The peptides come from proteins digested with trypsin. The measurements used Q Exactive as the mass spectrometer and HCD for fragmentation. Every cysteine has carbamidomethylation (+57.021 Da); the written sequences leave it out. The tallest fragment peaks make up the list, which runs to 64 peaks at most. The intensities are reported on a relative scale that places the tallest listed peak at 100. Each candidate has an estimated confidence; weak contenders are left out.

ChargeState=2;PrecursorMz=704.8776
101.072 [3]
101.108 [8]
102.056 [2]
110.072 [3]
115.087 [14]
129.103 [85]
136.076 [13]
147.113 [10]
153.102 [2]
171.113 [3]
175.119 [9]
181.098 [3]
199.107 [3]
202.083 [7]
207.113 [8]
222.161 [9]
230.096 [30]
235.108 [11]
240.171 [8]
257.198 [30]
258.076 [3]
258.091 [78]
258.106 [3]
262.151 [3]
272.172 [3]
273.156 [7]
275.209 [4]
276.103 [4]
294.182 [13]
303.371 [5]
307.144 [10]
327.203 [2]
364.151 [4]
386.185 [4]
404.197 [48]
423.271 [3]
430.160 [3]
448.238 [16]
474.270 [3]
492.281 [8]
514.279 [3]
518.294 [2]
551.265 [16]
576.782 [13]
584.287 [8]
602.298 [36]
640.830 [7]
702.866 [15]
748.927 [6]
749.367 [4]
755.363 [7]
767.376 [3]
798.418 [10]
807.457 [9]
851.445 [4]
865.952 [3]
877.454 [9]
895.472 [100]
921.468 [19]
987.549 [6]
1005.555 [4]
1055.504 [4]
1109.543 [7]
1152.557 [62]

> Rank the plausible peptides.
{"KKPCPPVPTPCK": "99%"}

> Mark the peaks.
895.472,y8
129.103,y1-H2O
258.091,int. PC
1152.557,y10
404.197,y3
602.298,y5
257.198,b2
230.096,int. PC-CO
551.265,int. PCPPV
448.238,y8++
294.182,int. PPV
576.782,y10++
307.144,y2
798.418,y7
147.113,y1
877.454,y8-H2O
807.457,b7
584.287,y5-H2O
492.281,int. PPVPT
240.171,b2-NH3
101.108,a1
640.830,y11++
987.549,b9-H2O
386.185,y3-H2O
1055.504,y9
1005.555,b9
199.107,int. PT
181.098,int. PT-H2O
514.279,b4
171.113,int. PT-CO

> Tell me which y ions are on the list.
y1, y2, y3, y5, y7, y8, y9, y10 and y11.

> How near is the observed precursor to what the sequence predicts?
Compared with the calculated m/z (704.8756), the error amounts to +2.8 ppm.